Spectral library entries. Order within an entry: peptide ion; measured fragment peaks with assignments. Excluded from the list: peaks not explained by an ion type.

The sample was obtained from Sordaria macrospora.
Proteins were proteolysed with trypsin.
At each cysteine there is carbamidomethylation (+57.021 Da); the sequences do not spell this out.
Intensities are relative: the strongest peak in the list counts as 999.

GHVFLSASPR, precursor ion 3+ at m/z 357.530
86.10	865	imm. L/I
110.07	124	imm. H
112.09	23	imm. R-NH3
120.08	176	imm. F
131.08	112	int SA-CO
136.59	23	y2²⁺
158.09	41	y1-NH3
159.08	114	int SA
167.09	53	a2
175.12	385	y1
195.09	573	b2
255.14	300	y2-NH3
272.17	791	y2
276.15	34	b3-H2O
294.16	999	b3
341.19	33	y3-H2O
342.18	64	y3-NH3
359.20	610	y3
412.23	81	y4-H2O
430.24	673	y4
441.23	395	b4
499.26	179	y5-H2O
517.27	609	y5
526.31	95	a5
554.31	182	b5
623.33	58	b6-H2O
641.34	33	b6
Estimated probability: 0.99

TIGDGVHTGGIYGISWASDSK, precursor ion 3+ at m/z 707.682
147.11	28	y1
159.09	53	imm. W
187.14	999	a2
215.14	118	b2
234.14	150	y2
239.11	30	int HT
246.12	21	int SW-CO
274.12	35	int SW
345.16	19	int SWA
349.17	41	y3
436.20	148	y4
507.24	196	y5
680.33	14	b7
693.32	148	y6
762.35	13	y7-H2O
780.35	440	y7
877.42	13	b10-H2O
893.44	63	y8
895.43	78	b10
944.94	44	y19-H2O²⁺
945.45	128	y19-NH3²⁺
950.46	218	y9
953.96	68	y19²⁺
990.50	16	b11-H2O
1008.51	142	b11
1113.52	136	y10
1171.57	15	b12
1228.60	136	b13
1283.64	15	y12
1340.65	61	y13
1441.70	90	y14
1578.75	90	y15
Estimated probability: 0.99

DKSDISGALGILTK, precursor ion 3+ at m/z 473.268
129.10	140	y1-H2O
130.09	48	y1-NH3
143.12	71	int LG-CO
145.06	51	int SG
147.11	140	y1
171.11	84	int LG
183.11	97	int IS-H2O
187.14	77	int LT-CO
201.12	178	int IS
215.14	59	int LT
216.10	55	int SGA
226.12	48	b2-H2O
229.12	171	int DI
230.15	68	y2-H2O
244.13	41	b2
248.16	273	y2
284.20	128	int LGI
313.15	36	b3-H2O
322.72	32	y6²⁺
331.16	50	b3
361.25	268	y3
385.24	73	int GILT
446.19	236	b4
531.35	999	y5
559.27	156	b5
636.35	36	b13²⁺
644.43	451	y6
685.32	73	b7-H2O
703.33	295	b7
715.47	81	y7
746.37	33	a8
756.35	65	b8-H2O
772.50	195	y8
774.37	314	b8
944.47	31	b10
Estimated probability: 0.99

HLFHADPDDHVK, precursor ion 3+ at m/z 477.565
129.10	239	y1-H2O
130.09	148	y1-NH3
147.11	216	y1
209.14	54	int HV-CO
223.16	153	a2
237.13	81	int HV
246.18	97	y2
251.15	267	b2
253.09	34	int DH
257.14	33	int FH-CO
268.14	468	b4²⁺
285.14	57	int FH
324.13	85	int HAD
328.11	88	int DPD
352.16	49	b6-H2O²⁺
380.21	210	b3-H2O
383.24	137	y3
398.22	230	b3
465.17	229	int PDDH
467.21	37	b8²⁺
471.20	145	int FHAD
498.26	100	y4
507.28	511	a4
517.25	32	y9²⁺
524.73	185	b9²⁺
535.28	173	b4
593.26	58	b10²⁺
606.31	224	b5
613.29	59	y5
692.33	77	y6-H2O
710.35	832	y6
721.34	999	b6
825.37	71	y7
896.40	40	y8
1048.44	208	b9
1430.68	101	prec
Estimated probability: 0.99

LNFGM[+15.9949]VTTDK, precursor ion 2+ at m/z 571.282
84.08	60	imm. K-NH3
86.10	999	imm. L/I
88.04	44	imm. D
120.08	135	imm. F
129.10	150	y1-H2O
130.09	52	y1-NH3
147.11	86	y1
183.11	212	int VT-H2O
200.14	91	a2
201.12	15	int VT
205.06	13	int GM[+15.9949]
211.11	186	b2-NH3
228.13	473	b2
244.13	16	y2-H2O
262.14	58	y2
352.13	28	int FGM[+15.9949]
363.18	115	y3
375.20	18	b3
415.20	19	b4-NH3
457.72	28	y8²⁺
464.23	201	y4
562.76	16	prec-NH3²⁺
563.30	112	y5
646.34	57	y6-CH4SO
703.36	237	y7-CH4SO
710.34	72	y6
767.36	341	y7
850.43	340	y8-CH4SO
896.42	20	y8-H2O
914.43	351	y8
964.47	57	y9-CH4SO
978.42	25	b9-NH3
1011.44	31	y9-NH3
1028.47	92	y9
Estimated probability: 0.99